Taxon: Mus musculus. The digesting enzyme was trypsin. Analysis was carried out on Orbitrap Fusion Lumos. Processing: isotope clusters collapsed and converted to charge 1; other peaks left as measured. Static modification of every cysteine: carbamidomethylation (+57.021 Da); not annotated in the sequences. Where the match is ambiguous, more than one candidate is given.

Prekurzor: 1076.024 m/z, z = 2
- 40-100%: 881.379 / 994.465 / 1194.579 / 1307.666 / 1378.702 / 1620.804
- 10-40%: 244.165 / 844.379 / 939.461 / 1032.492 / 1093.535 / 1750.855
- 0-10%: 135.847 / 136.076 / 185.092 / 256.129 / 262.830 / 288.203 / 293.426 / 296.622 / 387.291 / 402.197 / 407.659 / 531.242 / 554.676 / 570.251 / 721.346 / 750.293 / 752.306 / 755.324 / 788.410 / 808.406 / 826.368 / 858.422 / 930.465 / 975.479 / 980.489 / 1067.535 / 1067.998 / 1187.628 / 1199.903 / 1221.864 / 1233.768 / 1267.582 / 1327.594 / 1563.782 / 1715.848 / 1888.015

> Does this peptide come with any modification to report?
None.

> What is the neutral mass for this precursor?
Evaluating 2 × (m/z − 1.00728) gives 2150.033 Da.

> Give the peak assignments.
244.165 [y2 +PK]; 721.346 [y6]; 881.379 [y7 +C]; 994.465 [y8 +I]; 1093.535 [y9 +V]; 1194.579 [y10 +T]; 1307.666 [y11 +L]; 1378.702 [y12 +A]; 1563.782 [y14 +GQ]; 1620.804 [y15 +G]; 939.461 [y17(2+) +QE]; 402.197 [b4]; 531.242 [b5 +E]; 844.379 [b9]; 185.092 [b2-H2O]; 256.129 [b3-H2O]; 570.251 [b6-H2O]; 755.324 [b8-H2O]; 826.368 [b9-H2O]

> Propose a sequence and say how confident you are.
1) TTAQEGGQALTVICSDFQPK | 0.99